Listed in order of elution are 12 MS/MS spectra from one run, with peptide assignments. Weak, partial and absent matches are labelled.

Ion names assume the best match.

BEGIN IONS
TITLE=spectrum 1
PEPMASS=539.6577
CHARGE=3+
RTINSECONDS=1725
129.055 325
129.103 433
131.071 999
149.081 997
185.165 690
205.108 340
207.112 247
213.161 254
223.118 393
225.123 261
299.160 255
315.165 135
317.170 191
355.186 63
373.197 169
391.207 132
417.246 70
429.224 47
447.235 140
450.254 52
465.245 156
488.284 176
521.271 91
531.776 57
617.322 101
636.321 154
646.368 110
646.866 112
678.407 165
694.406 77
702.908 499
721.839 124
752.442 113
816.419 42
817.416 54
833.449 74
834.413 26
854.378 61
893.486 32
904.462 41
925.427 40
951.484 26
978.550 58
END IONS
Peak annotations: [(450.254, "y4"), (636.321, "y6 +GE"), (978.550, "y9 +TLK"), (646.368, "y12²⁺ +NGK(me)"), (702.908, "y13²⁺ +I"), (752.442, "y14²⁺ +V"), (213.161, "b2 +LV"), (129.103, "y1-H2O"), (185.165, "a2"), (315.165, "int KGE"), (646.866, "y12²⁺+i")]
Best candidate: LVINGK(me)TLKGETTTK (35%)
Precursor neutral mass: 1615.951 Da

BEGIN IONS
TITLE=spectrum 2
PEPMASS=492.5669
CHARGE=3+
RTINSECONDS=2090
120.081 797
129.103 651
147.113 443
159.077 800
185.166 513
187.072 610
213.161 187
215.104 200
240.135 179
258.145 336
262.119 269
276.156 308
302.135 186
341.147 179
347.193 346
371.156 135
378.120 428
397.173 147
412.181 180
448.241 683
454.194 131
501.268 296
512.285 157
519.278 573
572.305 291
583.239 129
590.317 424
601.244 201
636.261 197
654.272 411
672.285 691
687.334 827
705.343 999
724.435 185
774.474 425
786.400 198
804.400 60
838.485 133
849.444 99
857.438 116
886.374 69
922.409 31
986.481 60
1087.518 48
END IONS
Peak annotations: [(147.113, "y1 +K"), (276.156, "y2 +E"), (347.193, "y3 +A"), (448.241, "y4 +T"), (519.278, "y5 +A"), (590.317, "y6 +A"), (705.343, "y7 +D"), (187.072, "b2 +GE"), (601.244, "b6"), (672.285, "b7 +A"), (886.374, "b9 +VD"), (129.103, "y1-H2O"), (258.145, "y2-H2O"), (501.268, "y5-H2O"), (572.305, "y6-H2O"), (687.334, "y7-H2O"), (786.400, "y8-H2O"), (857.438, "y9-H2O"), (986.481, "y10-H2O"), (371.156, "b4-H2O"), (454.194, "b5-H2O"), (583.239, "b6-H2O"), (654.272, "b7-H2O"), (159.077, "a2"), (215.104, "int VD"), (302.135, "int TAE")]
Best candidate: GETTT(-h2o)EAVDAATAEK (45%); alternatively GET(-h2o)TTEAVDAATAEK (20%); alternatively GETT(-h2o)TEAVDAATAEK (20%); alternatively GETTTE(-h2o)AVDAATAEK (5%)
Localization is not certain.
Organism: Streptococcus sp.
Precursor neutral mass: 1474.679 Da

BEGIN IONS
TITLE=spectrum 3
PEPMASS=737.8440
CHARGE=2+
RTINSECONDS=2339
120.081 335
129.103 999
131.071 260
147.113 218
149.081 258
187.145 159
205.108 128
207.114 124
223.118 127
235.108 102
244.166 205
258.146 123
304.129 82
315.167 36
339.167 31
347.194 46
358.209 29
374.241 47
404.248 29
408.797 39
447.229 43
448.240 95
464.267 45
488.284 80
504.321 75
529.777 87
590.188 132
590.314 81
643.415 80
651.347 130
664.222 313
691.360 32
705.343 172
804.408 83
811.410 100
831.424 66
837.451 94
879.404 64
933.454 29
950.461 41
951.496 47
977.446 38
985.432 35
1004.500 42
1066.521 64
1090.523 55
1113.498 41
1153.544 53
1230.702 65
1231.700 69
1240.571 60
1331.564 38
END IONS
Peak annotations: [(147.113, "y1 +K"), (374.241, "y3 +VQ"), (488.284, "y4 +N"), (651.347, "y5 +Y"), (837.451, "y7 +SV"), (951.496, "y8 +N"), (1066.521, "y9 +N(deam)"), (1153.544, "y10 +S"), (1240.571, "y11 +S"), (235.108, "b2 +FS"), (129.103, "y1-H2O"), (258.146, "y2-NH3"), (304.129, "b3-H2O"), (207.114, "a2"), (120.081, "imm. F")]
Best candidate: FSSSN(deam)NSVYNVQK (95%)
Molecular formula: C63H95N17O24
Share of listed intensity explained: 44%
Organism: Plasmodium falciparum
Precursor neutral mass: 1473.673 Da

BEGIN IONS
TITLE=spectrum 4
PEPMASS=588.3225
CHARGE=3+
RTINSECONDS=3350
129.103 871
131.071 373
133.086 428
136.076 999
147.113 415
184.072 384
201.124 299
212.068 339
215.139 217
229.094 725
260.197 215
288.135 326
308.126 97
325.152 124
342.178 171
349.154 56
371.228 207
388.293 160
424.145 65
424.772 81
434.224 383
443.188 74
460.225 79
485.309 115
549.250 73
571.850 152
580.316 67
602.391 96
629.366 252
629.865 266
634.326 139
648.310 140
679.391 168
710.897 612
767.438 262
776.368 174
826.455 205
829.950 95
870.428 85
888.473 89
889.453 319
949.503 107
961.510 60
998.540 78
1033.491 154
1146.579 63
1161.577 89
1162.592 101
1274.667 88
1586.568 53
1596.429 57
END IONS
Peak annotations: [(147.113, "y1 +K"), (260.197, "y2 +I"), (388.293, "y3 +K"), (571.850, "y9²⁺"), (629.366, "y10²⁺ +D"), (710.897, "y11²⁺ +Y"), (767.438, "y12²⁺ +I"), (229.094, "b2 +NN"), (342.178, "b3 +I"), (129.103, "y1-H2O"), (485.309, "y4-H2O"), (212.068, "b2-NH3"), (325.152, "b3-NH3"), (136.076, "imm. Y"), (629.865, "y10²⁺+i")]
Best candidate: NNIYDILRQEDKIK at M+1 (99%)
Molecular formula: C77H128N22O25
Share of listed intensity explained: 51%
Organism: Plasmodium falciparum
Precursor neutral mass: 1761.946 Da (M+1 peak)

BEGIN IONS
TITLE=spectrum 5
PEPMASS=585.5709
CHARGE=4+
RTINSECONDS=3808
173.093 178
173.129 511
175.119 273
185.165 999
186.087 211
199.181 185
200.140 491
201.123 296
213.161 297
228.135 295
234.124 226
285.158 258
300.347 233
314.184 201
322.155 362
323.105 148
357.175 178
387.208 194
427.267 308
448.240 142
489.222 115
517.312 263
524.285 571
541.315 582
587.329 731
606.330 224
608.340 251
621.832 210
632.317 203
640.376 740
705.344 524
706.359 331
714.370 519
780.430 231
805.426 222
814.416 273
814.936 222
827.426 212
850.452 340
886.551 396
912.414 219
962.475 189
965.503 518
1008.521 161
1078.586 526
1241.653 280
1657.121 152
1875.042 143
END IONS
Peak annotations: [(608.340, "y5"), (965.503, "y8 +DNK"), (1078.586, "y9 +L"), (1241.653, "y10 +Y"), (714.370, "y11²⁺ +W"), (814.416, "y13²⁺ +SI"), (200.140, "b2 +KA"), (314.184, "b3 +N"), (427.267, "b4 +I"), (541.315, "b5 +N"), (640.376, "b6 +V"), (805.426, "y13-H2O²⁺"), (524.285, "b5-NH3"), (780.430, "b8-H2O"), (621.832, "b11-H2O²⁺"), (285.158, "int NVA")]
Best candidate: KANINVASIWYLDNKNTFVK at M+1 (98%)
Molecular formula: C108H168N28O30
Share of listed intensity explained: 40%
Organism: Plasmodium falciparum
Precursor neutral mass: 2338.254 Da (M+1 peak)

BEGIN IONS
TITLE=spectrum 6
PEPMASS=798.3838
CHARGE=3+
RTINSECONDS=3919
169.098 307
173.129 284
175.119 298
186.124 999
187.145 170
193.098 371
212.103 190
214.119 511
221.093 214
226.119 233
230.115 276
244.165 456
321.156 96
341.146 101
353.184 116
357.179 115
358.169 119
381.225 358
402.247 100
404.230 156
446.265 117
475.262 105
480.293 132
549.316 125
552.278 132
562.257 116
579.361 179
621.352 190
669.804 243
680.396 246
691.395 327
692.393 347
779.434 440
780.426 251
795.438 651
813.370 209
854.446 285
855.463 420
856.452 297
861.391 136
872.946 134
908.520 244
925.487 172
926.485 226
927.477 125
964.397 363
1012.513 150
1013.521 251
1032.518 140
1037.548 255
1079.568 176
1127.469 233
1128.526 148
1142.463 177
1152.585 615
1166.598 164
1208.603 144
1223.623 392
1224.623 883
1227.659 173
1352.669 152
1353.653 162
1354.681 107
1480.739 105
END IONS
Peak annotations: [(244.165, "y2 +PK"), (381.225, "y3 +H"), (480.293, "y4 +V"), (579.361, "y5 +V"), (680.396, "y6 +T"), (795.438, "y7 +D"), (908.520, "y8 +L"), (1037.548, "y9 +E"), (1152.585, "y10 +D"), (214.119, "b2 +NV"), (964.397, "b8"), (1127.469, "b9 +Y"), (186.124, "a2"), (358.169, "int KDN")]
Best candidate: NVYDKDNDYIDELDTVVHPK at M+1 (99%)
Molecular formula: C105H158N26O38
Share of listed intensity explained: 33%
Organism: Plasmodium falciparum
Precursor neutral mass: 2392.130 Da (M+1 peak)

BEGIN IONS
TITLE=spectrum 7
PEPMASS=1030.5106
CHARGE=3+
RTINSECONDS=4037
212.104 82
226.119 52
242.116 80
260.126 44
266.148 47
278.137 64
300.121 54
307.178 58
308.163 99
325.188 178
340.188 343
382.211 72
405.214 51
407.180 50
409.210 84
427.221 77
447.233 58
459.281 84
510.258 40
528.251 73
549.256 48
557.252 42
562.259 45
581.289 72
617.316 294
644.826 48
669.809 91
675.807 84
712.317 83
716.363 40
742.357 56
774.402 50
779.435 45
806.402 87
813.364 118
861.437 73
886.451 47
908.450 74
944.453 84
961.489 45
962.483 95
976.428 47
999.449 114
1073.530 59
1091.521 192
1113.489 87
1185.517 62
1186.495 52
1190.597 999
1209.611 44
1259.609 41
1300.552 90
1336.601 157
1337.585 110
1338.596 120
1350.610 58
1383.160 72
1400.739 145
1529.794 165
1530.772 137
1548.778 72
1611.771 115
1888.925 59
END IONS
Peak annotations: [(405.214, "y4"), (908.450, "y9"), (1611.771, "y15"), (806.402, "y15²⁺"), (944.453, "y17²⁺ +FE"), (212.104, "b2 +NP"), (325.188, "b3 +I"), (382.211, "b4 +G"), (774.402, "y15-CH4SO²⁺"), (307.178, "b3-H2O"), (308.163, "b3-NH3"), (528.251, "b5-NH3")]
Best candidate: NPIGYQTSQLVFEPQNNHIGSLM(ox)VGSNK at M+1 (90%)
Molecular formula: C134H210N38O44S
Share of listed intensity explained: 16%
Organism: Plasmodium falciparum
Precursor neutral mass: 3088.510 Da (M+1 peak)

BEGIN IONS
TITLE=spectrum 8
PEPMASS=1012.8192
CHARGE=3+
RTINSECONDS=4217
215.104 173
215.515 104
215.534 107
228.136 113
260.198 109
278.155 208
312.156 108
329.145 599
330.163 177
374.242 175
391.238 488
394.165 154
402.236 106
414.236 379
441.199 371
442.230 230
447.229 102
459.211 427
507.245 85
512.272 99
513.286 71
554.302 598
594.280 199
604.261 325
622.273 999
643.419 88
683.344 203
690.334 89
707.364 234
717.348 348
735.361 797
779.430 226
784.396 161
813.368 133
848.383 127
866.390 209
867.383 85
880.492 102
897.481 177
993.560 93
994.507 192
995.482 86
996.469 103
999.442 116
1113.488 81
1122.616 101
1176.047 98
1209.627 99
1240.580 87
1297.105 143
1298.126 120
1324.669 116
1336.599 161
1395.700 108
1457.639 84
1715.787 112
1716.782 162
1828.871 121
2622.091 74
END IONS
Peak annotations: [(260.198, "y2 +IK"), (374.242, "y3 +N"), (1209.627, "y10"), (1715.787, "y14"), (1828.871, "y15 +I"), (996.469, "y16²⁺ +Y"), (1176.047, "y20²⁺"), (1240.580, "y21²⁺ +E"), (1297.105, "y22²⁺ +I"), (215.104, "b2 +VD"), (329.145, "b3 +N"), (442.230, "b4 +I"), (735.361, "y12-NH3²⁺"), (414.236, "a4"), (1716.782, "y14+i")]
Best candidate: VDNIIESNASYIDNYNDNHINEINIK at M+2 (90%)
Molecular formula: C130H200N36O48
Share of listed intensity explained: 29%
Organism: Plasmodium falciparum
Precursor neutral mass: 3035.436 Da (M+2 peak)

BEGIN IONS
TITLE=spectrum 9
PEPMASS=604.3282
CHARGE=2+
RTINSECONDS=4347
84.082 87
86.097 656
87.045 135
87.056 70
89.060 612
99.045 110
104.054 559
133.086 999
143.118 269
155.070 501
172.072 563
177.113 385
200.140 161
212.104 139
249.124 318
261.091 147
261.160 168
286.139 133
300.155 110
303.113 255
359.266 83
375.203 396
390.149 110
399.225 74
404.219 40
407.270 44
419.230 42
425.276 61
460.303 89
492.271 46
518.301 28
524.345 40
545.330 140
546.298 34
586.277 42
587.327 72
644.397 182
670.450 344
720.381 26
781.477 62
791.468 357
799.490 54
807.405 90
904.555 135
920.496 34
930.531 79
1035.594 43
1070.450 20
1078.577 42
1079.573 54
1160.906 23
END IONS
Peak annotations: [(359.266, "y3 +LVK"), (545.330, "y5 +GE"), (644.397, "y6 +V"), (791.468, "y7 +F"), (904.555, "y8 +L"), (1035.594, "y9 +M"), (518.301, "y9²⁺"), (172.072, "b2 +GN"), (303.113, "b3 +M"), (286.139, "int VGE"), (300.155, "int GEL"), (399.225, "int VGEL"), (84.082, "imm. K-NH3"), (86.097, "imm. L/I"), (87.056, "imm. N"), (104.054, "imm. M")]
Best candidate: GNMLFVGELVK at M+1 (90%)
Molecular formula: C55H91N13O15S
Share of listed intensity explained: 38%
Organism: Plasmodium falciparum
Precursor neutral mass: 1206.642 Da (M+1 peak)

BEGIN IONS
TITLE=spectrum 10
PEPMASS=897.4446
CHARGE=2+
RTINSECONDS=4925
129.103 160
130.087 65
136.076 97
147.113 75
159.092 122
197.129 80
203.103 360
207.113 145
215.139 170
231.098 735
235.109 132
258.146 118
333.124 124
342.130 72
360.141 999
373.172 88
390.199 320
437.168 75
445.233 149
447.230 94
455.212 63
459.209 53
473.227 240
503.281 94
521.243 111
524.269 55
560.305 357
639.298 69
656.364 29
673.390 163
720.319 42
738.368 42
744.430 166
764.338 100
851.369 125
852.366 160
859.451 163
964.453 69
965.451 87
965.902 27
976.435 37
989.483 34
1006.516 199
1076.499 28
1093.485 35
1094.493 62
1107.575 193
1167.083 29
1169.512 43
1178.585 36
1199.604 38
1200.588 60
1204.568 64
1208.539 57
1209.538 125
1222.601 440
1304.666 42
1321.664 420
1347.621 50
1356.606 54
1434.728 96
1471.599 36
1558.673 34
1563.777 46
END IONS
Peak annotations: [(147.113, "y1 +K"), (390.199, "y3 +NE"), (503.281, "y4 +L"), (560.305, "y5 +G"), (673.390, "y6 +L"), (744.430, "y7 +A"), (859.451, "y8 +D"), (1006.516, "y9 +F"), (1107.575, "y10 +T"), (1222.601, "y11 +D"), (1321.664, "y12 +V"), (1434.728, "y13 +I"), (1563.777, "y14 +E"), (231.098, "b2 +TE"), (360.141, "b3 +E"), (473.227, "b4 +I"), (129.103, "y1-H2O"), (130.087, "y1-NH3"), (258.146, "y2-H2O"), (373.172, "y3-NH3"), (656.364, "y6-NH3"), (989.483, "y9-NH3"), (1204.568, "y11-H2O"), (342.130, "b3-H2O"), (455.212, "b4-H2O"), (203.103, "a2"), (445.233, "a4")]
Best candidate: TEEIVDTFDALGLNEK (99%)
Molecular formula: C78H124N18O30
Share of listed intensity explained: 68%
Organism: Plasmodium falciparum
Precursor neutral mass: 1792.875 Da

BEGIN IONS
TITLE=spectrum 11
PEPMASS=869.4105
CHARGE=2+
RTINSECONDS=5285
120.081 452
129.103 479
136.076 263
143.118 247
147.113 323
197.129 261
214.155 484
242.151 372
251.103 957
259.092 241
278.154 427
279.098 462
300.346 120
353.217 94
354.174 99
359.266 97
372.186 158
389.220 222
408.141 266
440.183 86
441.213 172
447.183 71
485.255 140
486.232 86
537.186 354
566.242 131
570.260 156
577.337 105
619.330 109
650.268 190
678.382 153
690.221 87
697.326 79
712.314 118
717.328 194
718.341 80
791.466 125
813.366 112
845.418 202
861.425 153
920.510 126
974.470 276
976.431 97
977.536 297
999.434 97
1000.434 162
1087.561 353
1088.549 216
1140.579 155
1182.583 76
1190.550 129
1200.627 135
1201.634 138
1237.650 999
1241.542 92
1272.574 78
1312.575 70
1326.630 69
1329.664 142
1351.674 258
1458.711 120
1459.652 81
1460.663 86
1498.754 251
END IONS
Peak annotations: [(147.113, "y1 +K"), (278.154, "y2 +M"), (570.260, "y4 +YE"), (717.328, "y5 +F"), (845.418, "y6 +K"), (974.470, "y7 +E"), (1087.561, "y8 +L"), (1200.627, "y9 +L"), (1329.664, "y10 +E"), (1458.711, "y11 +E"), (279.098, "b2 +DY"), (408.141, "b3 +E"), (537.186, "b4 +E"), (650.268, "b5 +L"), (1459.652, "b11"), (129.103, "y1-H2O"), (251.103, "a2"), (440.183, "int FYE"), (120.081, "imm. F"), (136.076, "imm. Y"), (1201.634, "y9+i"), (1460.663, "b11+i")]
Best candidate: DYEELLEKFYEMK at M+1 (99%)
Molecular formula: C80H117N15O26S
Share of listed intensity explained: 46%
Organism: Plasmodium falciparum
Precursor neutral mass: 1736.806 Da (M+1 peak)

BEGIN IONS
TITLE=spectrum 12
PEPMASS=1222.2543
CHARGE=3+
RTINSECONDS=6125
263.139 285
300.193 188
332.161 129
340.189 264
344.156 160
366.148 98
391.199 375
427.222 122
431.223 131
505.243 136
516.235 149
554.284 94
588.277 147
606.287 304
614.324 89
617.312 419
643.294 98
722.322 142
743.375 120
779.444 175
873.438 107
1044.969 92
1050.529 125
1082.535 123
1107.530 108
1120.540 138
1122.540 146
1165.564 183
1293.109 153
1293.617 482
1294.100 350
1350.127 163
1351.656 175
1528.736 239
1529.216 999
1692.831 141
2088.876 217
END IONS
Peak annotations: [(722.322, "y6"), (1050.529, "y9 +KSI"), (1165.564, "y10 +D"), (1351.656, "y12 +SV"), (1293.109, "y23²⁺"), (1528.736, "y27²⁺"), (263.139, "b2 +YV"), (391.199, "b3 +Q"), (505.243, "b4 +N"), (606.287, "b5 +T"), (332.161, "y3-NH3"), (588.277, "b5-H2O"), (344.156, "int QNT"), (1293.617, "y23²⁺+i")]
Best candidate: YVQNTPFNIGDVIIEFESEDSVDKSIQNMSSR at M+3 (90%)
Molecular formula: C158H245N41O57S
Share of listed intensity explained: 40%
Organism: Plasmodium falciparum
Precursor neutral mass: 3663.741 Da (M+3 peak)

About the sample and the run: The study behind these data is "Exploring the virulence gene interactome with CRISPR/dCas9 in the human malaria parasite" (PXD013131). Source species: Plasmodium falciparum 3D7. Experimental condition: strain: 3D7. The enzyme used for digestion was trypsin. Setup: Q Exactive HF-X, HCD.